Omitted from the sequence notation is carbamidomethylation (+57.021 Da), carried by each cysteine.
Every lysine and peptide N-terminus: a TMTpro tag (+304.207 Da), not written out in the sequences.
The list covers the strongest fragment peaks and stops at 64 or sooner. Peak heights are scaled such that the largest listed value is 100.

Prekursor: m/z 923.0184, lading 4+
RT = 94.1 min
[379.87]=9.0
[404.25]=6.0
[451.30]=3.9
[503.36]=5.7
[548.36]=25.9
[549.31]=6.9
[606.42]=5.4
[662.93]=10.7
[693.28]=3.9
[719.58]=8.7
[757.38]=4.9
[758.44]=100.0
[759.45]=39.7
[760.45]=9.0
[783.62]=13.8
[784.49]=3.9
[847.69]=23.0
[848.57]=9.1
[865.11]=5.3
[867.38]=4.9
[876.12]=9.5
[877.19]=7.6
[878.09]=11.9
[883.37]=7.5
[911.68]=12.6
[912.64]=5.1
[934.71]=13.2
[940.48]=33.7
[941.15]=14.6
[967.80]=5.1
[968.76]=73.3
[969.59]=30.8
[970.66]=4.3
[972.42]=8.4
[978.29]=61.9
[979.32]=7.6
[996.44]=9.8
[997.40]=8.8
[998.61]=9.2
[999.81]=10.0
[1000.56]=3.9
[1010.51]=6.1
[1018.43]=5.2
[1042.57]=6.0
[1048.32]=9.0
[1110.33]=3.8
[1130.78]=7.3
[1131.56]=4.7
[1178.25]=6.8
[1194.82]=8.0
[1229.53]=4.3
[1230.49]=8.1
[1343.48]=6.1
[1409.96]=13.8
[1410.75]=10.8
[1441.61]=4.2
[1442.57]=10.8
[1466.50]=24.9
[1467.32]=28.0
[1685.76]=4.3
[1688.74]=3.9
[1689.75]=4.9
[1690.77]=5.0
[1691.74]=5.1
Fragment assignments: 451.30 y1 +K, 548.36 y2 +P, 758.44 y4 +PL, 379.87 y4 2+, 934.71 y14 2+, 998.61 y16 2+ +GA, 606.42 b9 2+, 662.93 b10 2+ +L, 719.58 b11 2+ +L, 783.62 b12 2+ +Q, 847.69 b13 2+ +Q, 876.12 b14 2+ +G, 911.68 b15 2+ +A, 968.76 b16 2+ +N, 1130.78 b19 2+ +PNL, 1409.96 b24 2+, 1466.50 b25 2+ +L, 549.31 y2 iso1, 759.45 y4 iso1
Peptide candidates:
1. HGLANLTAELLQQGANPNLQTEEALPLPK - 99%
PTMs: only the fixed ones | Molecular formula: C151[13C]14H272N40[15N]4O50 | Calculated mass: 3688.0445 Da | Error: -0.0 ppm | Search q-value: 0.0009 | From protein: Rabankyrin-5 (ANKFY1, Q9P2R3) | Taxon: Homo sapiens

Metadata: This one is from Homo sapiens. The sample: material: retina (macular punch inferior to fovea); mixed in multiplex: post-mortem interval 12 h and 18 h, 7 donors; fraction: high pH fraction 31% acetonitrile. Digestion of the proteins employed trypsin. Recorded with CID fragmentation (instrument: Orbitrap Eclipse). Fragment m/z values are accurate only to about 0.5.